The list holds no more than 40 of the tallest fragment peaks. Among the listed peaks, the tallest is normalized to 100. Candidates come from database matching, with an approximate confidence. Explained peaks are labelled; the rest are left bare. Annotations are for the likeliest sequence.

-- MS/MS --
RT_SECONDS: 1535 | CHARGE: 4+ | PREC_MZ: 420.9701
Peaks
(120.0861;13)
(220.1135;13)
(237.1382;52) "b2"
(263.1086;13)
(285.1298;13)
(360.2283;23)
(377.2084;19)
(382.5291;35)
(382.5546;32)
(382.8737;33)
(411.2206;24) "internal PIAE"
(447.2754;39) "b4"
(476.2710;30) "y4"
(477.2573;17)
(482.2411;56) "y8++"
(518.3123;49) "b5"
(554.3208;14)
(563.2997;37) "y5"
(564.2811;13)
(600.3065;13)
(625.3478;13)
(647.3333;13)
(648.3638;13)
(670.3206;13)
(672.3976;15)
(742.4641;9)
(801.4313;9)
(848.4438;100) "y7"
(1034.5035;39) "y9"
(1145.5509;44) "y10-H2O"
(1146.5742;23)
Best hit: VHPIAEADERSPFGR
Confidence in the match: near certain
Modifications: none; Theoretical neutral mass: 1679.8380 Da; Source protein: Alpha/beta-Hydrolases superfamily protein (LOC100502438, A0A1D6MS65); Precursor neutral mass: 1679.851 Da

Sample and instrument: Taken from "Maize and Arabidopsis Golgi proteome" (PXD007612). The study's record names Arabidopsis thaliana and Zea mays. The proteins underwent trypsin digestion. Instrument for these spectra: TripleTOF 5600.